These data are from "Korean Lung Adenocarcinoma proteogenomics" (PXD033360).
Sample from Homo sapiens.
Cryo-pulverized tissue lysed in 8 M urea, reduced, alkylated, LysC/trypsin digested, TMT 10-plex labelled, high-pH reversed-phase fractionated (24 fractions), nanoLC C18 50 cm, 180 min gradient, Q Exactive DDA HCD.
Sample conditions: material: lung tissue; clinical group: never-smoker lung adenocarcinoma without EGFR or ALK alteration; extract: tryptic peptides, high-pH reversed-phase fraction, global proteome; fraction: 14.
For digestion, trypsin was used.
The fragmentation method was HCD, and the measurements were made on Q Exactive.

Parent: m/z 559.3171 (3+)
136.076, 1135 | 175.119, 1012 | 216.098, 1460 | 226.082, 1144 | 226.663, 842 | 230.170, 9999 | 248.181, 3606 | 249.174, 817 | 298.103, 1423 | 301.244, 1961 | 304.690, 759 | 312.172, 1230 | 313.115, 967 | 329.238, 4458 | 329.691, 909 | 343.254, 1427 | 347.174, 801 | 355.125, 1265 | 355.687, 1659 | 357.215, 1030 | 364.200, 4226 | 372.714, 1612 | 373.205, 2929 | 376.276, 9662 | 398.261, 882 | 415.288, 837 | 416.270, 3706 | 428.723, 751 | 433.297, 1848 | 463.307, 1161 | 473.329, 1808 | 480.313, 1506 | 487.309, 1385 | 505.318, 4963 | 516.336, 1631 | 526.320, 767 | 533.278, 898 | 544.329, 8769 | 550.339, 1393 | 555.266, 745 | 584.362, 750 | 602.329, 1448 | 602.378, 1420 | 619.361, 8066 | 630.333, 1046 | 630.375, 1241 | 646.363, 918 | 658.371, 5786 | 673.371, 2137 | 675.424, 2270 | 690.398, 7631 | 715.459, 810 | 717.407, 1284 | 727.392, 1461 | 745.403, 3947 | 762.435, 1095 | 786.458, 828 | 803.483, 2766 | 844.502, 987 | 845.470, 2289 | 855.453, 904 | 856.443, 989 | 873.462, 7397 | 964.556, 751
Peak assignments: 376.276 -> y1 +K[TMT6plex], 505.318 -> y2 +E, 619.361 -> y3 +N, 690.398 -> y4 +A, 803.483 -> y5 +L, 329.238 -> b1 +[TMT6plex]-V, 416.270 -> b2 +S, 544.329 -> b3 +Q, 658.371 -> b4 +N, 745.403 -> b5 +S, 873.462 -> b6 +Q, 487.309 -> y2-H2O, 602.329 -> y3-NH3, 673.371 -> y4-NH3, 786.458 -> y5-NH3, 398.261 -> b2-H2O, 526.320 -> b3-H2O, 727.392 -> b5-H2O, 855.453 -> b6-H2O, 856.443 -> b6-NH3, 301.244 -> a1, 516.336 -> a3, 630.375 -> a4, 717.407 -> a5, 845.470 -> a6, 216.098 -> internal SQ, 230.170 -> whole tag
Proposed sequence: [TMT6plex]-VSQNSQLANEK[TMT6plex] [99%]
Chemical formula: C65[13C]8H124N18[15N]2O24
Monoisotopic mass: 1674.9306 Da
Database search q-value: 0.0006
Protein match: Rho-associated protein kinase 1 (ROCK1, Q13464)
Location: 529-539
Order not shown by the fragments: none